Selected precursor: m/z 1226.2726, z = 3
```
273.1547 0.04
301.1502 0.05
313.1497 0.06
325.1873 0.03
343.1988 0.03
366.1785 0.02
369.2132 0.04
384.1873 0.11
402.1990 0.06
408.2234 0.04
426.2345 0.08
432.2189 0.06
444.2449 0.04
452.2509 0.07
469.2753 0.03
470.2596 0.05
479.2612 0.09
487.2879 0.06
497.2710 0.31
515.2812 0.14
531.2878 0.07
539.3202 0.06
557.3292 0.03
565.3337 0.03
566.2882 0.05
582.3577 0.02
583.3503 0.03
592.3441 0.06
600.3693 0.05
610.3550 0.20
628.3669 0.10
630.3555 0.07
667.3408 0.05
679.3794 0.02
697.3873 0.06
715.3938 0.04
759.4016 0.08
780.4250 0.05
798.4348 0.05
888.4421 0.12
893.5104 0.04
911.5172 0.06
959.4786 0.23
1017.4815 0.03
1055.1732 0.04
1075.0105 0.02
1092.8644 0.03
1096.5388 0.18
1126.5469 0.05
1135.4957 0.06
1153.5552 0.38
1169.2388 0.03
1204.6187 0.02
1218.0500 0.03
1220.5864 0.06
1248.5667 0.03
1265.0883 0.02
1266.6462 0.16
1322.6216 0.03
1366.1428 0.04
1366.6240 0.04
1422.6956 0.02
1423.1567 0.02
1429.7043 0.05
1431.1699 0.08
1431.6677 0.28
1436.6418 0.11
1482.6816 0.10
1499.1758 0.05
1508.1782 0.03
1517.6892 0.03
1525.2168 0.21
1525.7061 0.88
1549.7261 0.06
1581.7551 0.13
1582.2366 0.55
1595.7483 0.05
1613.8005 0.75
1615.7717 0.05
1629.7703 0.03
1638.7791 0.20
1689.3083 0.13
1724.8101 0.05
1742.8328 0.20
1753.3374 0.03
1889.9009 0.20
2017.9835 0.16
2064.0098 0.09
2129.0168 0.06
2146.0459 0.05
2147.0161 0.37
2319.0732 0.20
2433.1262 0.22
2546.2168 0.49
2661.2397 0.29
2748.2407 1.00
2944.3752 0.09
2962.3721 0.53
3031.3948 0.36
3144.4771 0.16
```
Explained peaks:
273.15 a(4)
301.15 b(4)
343.20 int(GATL)
384.19 b(5)-H2O
402.20 b(5)
432.22 y(3)
487.29 a(6)
497.27 b(6)-H2O
515.28 b(6)
531.29 y(4)
600.37 a(7)
610.36 b(7)-H2O
628.37 b(7)
630.36 y(5)
697.39 b(8)-H2O
715.39 b(8)
759.40 y(6)
798.43 b(9)-H2O
888.44 y(7)
911.52 b(10)-H2O
959.48 y(8)
1096.54 y(9)
1153.56 y(10)
1220.59 parent-NH3+++
1265.09 y(22)-NH3++
1266.65 y(11)
1322.62 y(23)-NH3++
1366.14 y(24)-NH3++
1429.70 y(12)
1431.17 y(25)++
1525.22 y(27)++
1581.76 y(28)++
1613.80 y(14)
1629.77 y(29)-NH3++
1724.81 y(15)-H2O
1742.83 y(15)
1889.90 y(16)
2017.98 y(17)
2064.01 b(20)
2129.02 y(18)-H2O
2147.02 y(18)
2319.07 y(20)
2433.13 y(21)
2546.22 y(22)
2661.24 y(23)
2748.24 y(24)
2944.38 y(26)-H2O
2962.37 y(26)
3031.39 y(27)-H2O
3144.48 y(28)-H2O
Proposed peptide: ATGATLLSTLSDLNGDEKFEPSYLGHAEEVVQER (prob. 0.99)
PTMs: none; Elemental formula: C159H250N42O58; Precursor error: +1.5 ppm; Matched intensity: 68%; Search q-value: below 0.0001; Source protein: T-complex protein 1 subunit alpha (SMACR_01159, A0A8S8ZE46); Order taken from the database: A1-A4, G15-D16, P21-S22, Q32-R34

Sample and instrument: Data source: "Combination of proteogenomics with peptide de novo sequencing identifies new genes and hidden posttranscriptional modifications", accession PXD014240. Origin (species): Sordaria macrospora. Sample conditions: strain: R19027 (wild type); genotype: wild type; genome: PRJNA391581; material: mycelium; time: 7 days; medium: BMM liquid medium; method: trypsin digestion, pH 8. Enzyme: trypsin.